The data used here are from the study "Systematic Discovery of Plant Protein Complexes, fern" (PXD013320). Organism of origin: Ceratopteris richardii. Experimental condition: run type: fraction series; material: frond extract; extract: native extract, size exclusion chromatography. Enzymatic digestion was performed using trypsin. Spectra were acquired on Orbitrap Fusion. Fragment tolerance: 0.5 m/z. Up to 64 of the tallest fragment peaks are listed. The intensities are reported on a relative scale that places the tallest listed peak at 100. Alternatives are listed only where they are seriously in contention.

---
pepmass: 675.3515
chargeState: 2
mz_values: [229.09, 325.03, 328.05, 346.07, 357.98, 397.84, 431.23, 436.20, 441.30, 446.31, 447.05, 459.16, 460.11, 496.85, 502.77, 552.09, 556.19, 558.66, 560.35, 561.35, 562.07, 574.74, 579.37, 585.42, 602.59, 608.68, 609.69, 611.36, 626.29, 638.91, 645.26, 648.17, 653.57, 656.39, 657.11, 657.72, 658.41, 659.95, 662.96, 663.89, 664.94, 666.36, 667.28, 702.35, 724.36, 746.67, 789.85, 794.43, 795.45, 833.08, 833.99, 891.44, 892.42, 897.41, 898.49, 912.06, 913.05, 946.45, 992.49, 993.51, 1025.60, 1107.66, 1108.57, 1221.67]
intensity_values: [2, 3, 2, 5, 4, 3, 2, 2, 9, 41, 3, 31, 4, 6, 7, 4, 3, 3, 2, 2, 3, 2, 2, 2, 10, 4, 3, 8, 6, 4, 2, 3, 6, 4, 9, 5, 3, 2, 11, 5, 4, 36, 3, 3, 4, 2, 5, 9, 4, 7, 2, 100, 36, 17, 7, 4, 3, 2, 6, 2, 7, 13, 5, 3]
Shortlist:
- IDETPPAPVEGPK (0.99)
Mods: none
Chemical formula: C60H96N14O21
Theoretical neutral mass: 1348.6874 Da
Precursor mass error: +0.7 ppm
Matched intensity: 58%
Bonds covered: 5 of 12
Precursor neutral mass: 1348.688 Da
Ions assigned: [(229.09, "b2"), (431.23, "a4"), (441.30, "b4-H2O"), (446.31, "y9++"), (459.16, "b4"), (460.11, "b4 iso1"), (496.85, "y10++"), (556.19, "b5"), (561.35, "y11++"), (626.29, "y6"), (666.36, "precursor-H2O++"), (724.36, "b7"), (794.43, "y8"), (795.45, "y8 iso1"), (891.44, "y9"), (892.42, "y9 iso1"), (992.49, "y10"), (993.51, "y10 iso1")]